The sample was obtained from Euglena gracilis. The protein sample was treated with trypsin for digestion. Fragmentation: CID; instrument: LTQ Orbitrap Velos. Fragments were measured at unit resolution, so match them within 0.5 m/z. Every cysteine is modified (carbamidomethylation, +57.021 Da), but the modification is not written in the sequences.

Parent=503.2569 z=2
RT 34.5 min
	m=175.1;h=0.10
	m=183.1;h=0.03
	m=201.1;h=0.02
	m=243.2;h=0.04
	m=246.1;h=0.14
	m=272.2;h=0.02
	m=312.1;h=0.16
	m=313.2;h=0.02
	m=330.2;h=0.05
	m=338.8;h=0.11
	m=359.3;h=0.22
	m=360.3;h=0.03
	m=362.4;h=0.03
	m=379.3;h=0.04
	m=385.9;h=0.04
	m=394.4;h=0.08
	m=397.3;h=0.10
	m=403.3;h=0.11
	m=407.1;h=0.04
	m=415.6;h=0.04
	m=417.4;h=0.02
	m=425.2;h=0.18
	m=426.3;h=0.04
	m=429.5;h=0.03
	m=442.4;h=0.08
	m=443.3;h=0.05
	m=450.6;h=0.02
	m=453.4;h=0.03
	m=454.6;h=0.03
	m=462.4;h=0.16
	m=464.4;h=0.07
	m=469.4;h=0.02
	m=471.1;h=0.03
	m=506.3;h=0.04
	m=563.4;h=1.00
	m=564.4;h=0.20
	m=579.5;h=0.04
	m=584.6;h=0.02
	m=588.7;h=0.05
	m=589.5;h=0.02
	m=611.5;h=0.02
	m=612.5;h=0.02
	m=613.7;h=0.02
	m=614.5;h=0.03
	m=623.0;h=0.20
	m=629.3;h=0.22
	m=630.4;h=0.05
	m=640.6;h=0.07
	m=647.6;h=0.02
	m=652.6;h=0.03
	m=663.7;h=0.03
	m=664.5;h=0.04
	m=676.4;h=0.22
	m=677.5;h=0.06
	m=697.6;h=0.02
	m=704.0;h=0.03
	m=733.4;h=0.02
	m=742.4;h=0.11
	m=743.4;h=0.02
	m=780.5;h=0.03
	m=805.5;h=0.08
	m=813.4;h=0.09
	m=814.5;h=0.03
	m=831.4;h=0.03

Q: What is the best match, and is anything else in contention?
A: EAELGM[+15.9949]LAR, 0.99

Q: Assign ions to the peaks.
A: 563.4 is y(5)+, 676.4 is y(6)+, 359.3 is y(3)+, 629.3 is b(6)-H2O+, 564.4 is y(5)+ iso1, 425.2 is b(4)-H2O+, 312.1 is b(3)-H2O+, 246.1 is y(2)+, 338.8 is y(6)++, 742.4 is b(7)-H2O+, 403.3 is y(7)++, 175.1 is y(1)+, 813.4 is b(8)-H2O+, 805.5 is y(7)+, 394.4 is y(7)-H2O++, 677.5 is y(6)+ iso1, 330.2 is b(3)+, 630.4 is b(6)-H2O+ iso1, 506.3 is y(4)+, 426.3 is b(4)-H2O+ iso1, 831.4 is b(8)+, 814.5 is b(8)-H2O+ iso1, 183.1 is b(2)-H2O+, 360.3 is y(3)+ iso1, 743.4 is b(7)-H2O+ iso1, 201.1 is b(2)+

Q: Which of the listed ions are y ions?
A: y1, y2, y3, y4, y5, y6 and y7.

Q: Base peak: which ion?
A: m/z 563.4 corresponds to y(5)+, i.e. the last 5 residues (GMLAR), charge 1+.